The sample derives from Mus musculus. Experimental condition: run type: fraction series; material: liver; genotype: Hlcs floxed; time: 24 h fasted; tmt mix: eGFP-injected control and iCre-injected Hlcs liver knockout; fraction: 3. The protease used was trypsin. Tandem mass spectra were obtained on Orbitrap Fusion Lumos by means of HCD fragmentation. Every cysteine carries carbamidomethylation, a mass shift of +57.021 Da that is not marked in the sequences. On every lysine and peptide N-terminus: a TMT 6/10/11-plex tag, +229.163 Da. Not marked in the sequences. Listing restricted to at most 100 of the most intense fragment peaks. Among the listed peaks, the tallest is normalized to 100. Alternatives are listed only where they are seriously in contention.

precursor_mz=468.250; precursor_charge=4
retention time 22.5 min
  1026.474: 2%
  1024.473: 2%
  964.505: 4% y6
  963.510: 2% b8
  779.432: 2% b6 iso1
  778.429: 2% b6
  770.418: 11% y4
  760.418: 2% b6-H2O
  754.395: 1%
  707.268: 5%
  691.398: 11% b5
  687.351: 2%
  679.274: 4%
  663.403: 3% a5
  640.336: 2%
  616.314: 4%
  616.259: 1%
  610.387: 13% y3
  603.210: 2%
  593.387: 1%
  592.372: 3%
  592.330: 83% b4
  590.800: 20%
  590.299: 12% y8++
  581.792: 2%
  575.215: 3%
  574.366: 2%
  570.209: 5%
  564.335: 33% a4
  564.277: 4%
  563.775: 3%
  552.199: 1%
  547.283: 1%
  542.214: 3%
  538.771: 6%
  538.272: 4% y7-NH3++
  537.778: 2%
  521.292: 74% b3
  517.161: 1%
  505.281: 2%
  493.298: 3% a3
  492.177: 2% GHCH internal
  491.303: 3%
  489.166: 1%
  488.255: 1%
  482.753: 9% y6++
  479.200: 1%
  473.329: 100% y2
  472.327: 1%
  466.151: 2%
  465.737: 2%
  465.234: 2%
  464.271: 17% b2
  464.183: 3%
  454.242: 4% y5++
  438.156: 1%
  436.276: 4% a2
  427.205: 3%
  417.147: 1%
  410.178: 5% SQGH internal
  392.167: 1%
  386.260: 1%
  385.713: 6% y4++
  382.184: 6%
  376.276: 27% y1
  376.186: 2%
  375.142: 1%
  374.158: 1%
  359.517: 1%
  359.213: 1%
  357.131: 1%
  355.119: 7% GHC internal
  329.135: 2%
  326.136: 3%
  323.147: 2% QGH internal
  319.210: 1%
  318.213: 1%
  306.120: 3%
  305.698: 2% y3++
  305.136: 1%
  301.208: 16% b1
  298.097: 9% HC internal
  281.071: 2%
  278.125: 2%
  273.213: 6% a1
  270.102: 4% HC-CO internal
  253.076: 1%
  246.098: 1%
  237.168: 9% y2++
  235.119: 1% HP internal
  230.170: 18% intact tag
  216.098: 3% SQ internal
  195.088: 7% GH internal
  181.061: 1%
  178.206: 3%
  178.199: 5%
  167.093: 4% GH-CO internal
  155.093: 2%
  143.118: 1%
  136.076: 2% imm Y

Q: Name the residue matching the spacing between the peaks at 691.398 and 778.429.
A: For a gap of 87.031, the match is serine (S), with residue mass 87.032.

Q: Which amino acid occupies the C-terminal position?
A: K = lysine.

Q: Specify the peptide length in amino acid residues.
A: Its length is 13 residues.

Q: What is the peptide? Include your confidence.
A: AYGAVSQGHCHPK [firm, 99%]